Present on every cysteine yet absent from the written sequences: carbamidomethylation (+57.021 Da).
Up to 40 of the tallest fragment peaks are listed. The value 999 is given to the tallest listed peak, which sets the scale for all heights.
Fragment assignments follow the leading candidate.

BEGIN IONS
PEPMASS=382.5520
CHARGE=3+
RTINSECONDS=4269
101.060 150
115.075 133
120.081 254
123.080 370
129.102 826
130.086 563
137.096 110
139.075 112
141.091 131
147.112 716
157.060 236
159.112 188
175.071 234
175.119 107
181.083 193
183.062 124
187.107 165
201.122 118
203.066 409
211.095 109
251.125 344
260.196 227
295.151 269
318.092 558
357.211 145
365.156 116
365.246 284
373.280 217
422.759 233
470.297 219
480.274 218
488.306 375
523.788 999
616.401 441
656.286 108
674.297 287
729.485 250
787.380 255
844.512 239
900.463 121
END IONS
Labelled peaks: 147.112 (y1); 260.196 (y2); 373.280 (y3); 488.306 (y4); 616.401 (y5); 729.485 (y6); 365.246 (y6^2); 844.512 (y7); 422.759 (y7^2); 480.274 (y8^2); 523.788 (y9^2); 187.107 (b2); 129.102 (y1-H2O); 130.086 (y1-NH3); 470.297 (y4-H2O); 159.112 (a2); 175.071 (int(SN[Deamidated]-CO)); 203.066 (int(SN[Deamidated])); 318.092 (int(SN[Deamidated]D)); 357.211 (int(DLK))
Potential peptides:
#1 VSN[Deamidated]DLKDLLK (99%)
Mods: deamidation on N3 | Formula: C50H88N12O18 | Calculated mass: 1144.6340 Da | Share of listed intensity explained: 67% | Backbone bonds with an ion: 9 of 9 | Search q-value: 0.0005 | Protein's organism: Stylophora pistillata | Observed mass: 1144.634 Da | Order taken from the database: none

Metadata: Origin (species): Stylophora pistillata. Conditions of this sample: material: skeleton (cleaned skeletal powder); treatment: BS3 cross-linking; extract: EDTA-insoluble skeletal organic matrix. The proteins had been digested by trypsin. Instrument | Q Exactive HF.